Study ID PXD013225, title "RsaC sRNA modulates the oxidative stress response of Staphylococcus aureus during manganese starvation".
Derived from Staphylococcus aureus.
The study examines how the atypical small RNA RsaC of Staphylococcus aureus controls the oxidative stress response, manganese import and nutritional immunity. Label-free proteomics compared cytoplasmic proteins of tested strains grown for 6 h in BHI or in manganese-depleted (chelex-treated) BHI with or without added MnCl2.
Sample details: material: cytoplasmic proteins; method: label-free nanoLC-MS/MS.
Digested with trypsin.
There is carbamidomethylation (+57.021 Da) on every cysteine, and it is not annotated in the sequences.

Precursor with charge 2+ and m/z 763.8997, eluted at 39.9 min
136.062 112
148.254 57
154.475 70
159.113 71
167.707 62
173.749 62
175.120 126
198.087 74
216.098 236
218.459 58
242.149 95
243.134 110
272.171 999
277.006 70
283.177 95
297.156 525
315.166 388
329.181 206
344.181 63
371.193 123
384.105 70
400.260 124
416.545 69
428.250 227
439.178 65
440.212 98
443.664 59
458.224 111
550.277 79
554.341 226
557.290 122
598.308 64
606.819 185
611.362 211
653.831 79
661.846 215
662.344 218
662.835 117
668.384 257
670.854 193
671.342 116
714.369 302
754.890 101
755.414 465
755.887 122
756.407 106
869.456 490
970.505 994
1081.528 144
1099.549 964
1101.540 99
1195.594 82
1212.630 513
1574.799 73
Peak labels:
175.120,y1
272.171,y2
554.341,y5
611.362,y6
668.384,y7
755.414,y8
869.456,y9
970.505,y10
1099.549,y11
550.277,y11++
1212.630,y12
606.819,y12++
670.854,y13++
714.369,y14++
315.166,b3
428.250,b4
557.290,b5
1081.528,y11-H2O
1195.594,y12-NH3
598.308,y12-NH3++
661.846,y13-H2O++
297.156,b3-H2O
159.113,a2
754.890,p-H2O++
198.087,SQ-H2O internal
216.098,SQ internal
242.149,QL internal
243.134,LE internal
283.177,PGK internal
329.181,SQL internal
344.181,LET internal
371.193,QLE internal
458.224,SQLE internal
662.344,y13-H2O++ isotope
Call: VSQLETNSGGPGKPR
Probability: 99%
PTMs: none
Elemental formula: C63H107N21O23
Monoisotopic mass: 1525.7849 Da
Precursor error: -0.0 ppm
Cleavages seen: 12 of 14
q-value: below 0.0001
Order taken from the database: P11-K13